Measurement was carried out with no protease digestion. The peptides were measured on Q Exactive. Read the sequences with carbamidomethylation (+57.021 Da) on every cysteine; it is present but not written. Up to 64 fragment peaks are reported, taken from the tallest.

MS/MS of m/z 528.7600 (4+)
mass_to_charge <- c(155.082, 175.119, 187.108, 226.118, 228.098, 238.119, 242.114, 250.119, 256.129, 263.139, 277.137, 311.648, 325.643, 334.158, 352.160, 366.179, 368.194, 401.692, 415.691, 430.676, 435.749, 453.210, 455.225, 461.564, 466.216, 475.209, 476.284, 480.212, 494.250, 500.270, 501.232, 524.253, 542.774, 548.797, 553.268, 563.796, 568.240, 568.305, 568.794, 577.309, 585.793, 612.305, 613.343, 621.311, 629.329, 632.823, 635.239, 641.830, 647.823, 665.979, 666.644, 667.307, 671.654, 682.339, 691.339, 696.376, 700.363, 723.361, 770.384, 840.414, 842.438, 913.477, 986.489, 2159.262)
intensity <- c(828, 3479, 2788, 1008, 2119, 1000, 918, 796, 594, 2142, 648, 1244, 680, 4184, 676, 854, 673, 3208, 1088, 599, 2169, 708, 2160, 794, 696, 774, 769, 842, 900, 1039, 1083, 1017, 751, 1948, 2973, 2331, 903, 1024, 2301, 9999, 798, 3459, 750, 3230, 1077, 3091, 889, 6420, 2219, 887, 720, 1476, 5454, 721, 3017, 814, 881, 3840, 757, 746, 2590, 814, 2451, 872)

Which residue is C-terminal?
Arginine [R].

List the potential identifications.
* VCRHNYEGPETHTSLRR | 99%

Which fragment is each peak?
155.082: internal GP
175.119: y1
277.137: b4²⁺
325.643: b5-NH3²⁺
334.158: b5²⁺
415.691: b6²⁺
435.749: y7²⁺
480.212: b7²⁺
500.270: y8²⁺
524.253: precursor-H2O⁴⁺
548.797: y9²⁺
553.268: b4
568.240: internal CRHN
568.305: y10-H2O²⁺
568.794: y10-NH3²⁺
577.309: y10²⁺
632.823: y11-H2O²⁺
641.830: y11²⁺
667.307: b5
671.654: y16³⁺
723.361: y12²⁺

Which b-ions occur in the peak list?
b4, b5, b6 and b7.